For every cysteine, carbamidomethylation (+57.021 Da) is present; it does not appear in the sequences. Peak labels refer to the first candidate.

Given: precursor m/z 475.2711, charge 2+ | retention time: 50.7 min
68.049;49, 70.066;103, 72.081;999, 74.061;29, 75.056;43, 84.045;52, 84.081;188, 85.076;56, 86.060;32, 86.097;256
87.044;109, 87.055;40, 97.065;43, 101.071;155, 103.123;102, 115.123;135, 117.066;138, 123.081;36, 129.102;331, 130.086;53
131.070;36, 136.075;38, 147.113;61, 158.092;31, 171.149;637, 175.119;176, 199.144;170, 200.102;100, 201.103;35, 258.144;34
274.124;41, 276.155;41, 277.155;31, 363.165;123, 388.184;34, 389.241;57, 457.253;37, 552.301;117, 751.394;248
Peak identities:
y1 +K 147.113
y2 +E 276.155
y3 +L 389.241
y4 +Y 552.301
y6 +AQ 751.394
b2 +VV 199.144
y1-H2O 129.102
y1-NH3 130.086
y2-H2O 258.144
a2 171.149
internal AQ 200.102
internal YL 277.155
internal AQY 363.165
V immonium 72.081
E-H2O immonium 84.045
K-NH3 immonium 84.081
L/I immonium 86.097
Q immonium 101.071
Y immonium 136.075
Assignment: VVAQYLEK, confident, 99%
Monoisotopic mass: 948.5280 Da; Error: -0.4 ppm; Intensity explained: 74%; Cleavages seen: 5 of 7; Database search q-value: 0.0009; From protein: Lumazine-binding domain-containing protein (CHLRE_06g296600v5, A8IPC9); Neutral mass: 948.528 Da; Order not shown by the fragments: A3-Q4

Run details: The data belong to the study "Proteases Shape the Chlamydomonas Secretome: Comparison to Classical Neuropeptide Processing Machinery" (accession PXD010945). The sample was prepared from Chlamydomonas reinhardtii. Sample conditions: material: soluble secretome of mating gametes; extract: SDS-PAGE gel slice, tryptic digest. The protein sample was treated with trypsin for digestion. Source instrument: Orbitrap Fusion.